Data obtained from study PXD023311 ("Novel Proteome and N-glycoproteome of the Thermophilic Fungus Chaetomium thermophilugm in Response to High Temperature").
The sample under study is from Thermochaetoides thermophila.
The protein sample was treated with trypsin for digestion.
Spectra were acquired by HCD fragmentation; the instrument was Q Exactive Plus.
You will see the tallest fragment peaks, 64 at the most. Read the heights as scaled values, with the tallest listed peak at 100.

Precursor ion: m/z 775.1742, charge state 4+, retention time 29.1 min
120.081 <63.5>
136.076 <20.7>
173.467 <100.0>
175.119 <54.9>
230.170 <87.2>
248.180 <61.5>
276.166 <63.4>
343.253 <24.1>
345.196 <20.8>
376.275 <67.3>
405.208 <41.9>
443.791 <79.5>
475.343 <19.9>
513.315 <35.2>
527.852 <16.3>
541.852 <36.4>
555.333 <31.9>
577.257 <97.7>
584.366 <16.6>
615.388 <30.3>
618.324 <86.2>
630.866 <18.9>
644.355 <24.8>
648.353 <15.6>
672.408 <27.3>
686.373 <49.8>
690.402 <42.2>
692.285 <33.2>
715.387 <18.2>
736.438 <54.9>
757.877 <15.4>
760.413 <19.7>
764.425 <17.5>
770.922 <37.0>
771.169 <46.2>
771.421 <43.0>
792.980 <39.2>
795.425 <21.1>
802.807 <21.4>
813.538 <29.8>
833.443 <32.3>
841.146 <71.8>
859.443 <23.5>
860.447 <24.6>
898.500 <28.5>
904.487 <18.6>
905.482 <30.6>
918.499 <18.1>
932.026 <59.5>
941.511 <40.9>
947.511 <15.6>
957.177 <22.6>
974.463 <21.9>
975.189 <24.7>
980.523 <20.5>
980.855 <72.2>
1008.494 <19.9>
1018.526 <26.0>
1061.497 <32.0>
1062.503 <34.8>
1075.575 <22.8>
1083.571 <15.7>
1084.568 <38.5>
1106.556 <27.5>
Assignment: [TMT6plex]-DALK[TMT6plex]PVFNQLYDSVK[TMT6plex]N[Deamidated]GDETR
Match confidence: firm
Other contenders: none
Calculated mass: 3096.6700 Da | Error: -0.7 ppm | Matched intensity: 54% | From protein: Ketol-acid reductoisomerase, mitochondrial (CTHT_0051680, G0SDG3) | Protein positions: 342-362 | Neutral mass: 3096.668 Da | Order not shown by the fragments: A2-K4, P5-V6, Y11-D12, S13-K15, G17-D18
Peak identities: 120.081: imm F | 136.076: imm Y | 175.119: y_1 | 230.170: tag ion | 276.166: y_2 | 345.196: b_1 | 405.208: y_3 | 443.791: b_4++ | 541.852: b_6++ | 577.257: y_5 | 615.388: b_7++ | 618.324: y_9++ | 672.408: b_8++ | 692.285: y_6 | 736.438: b_9++ | 770.922: precursor-NH3++++ | 771.169: precursor-NH3++++ isotope | 771.421: precursor-NH3++++ 2nd isotope | 792.980: b_10++ | 802.807: b_15+++ | 841.146: b_16+++ | 898.500: b_18+++ | 918.499: y_20+++ | 932.026: b_12++ | 941.511: b_19+++ | 975.189: b_20+++ | 1008.494: y_15++ | 1106.556: y_17++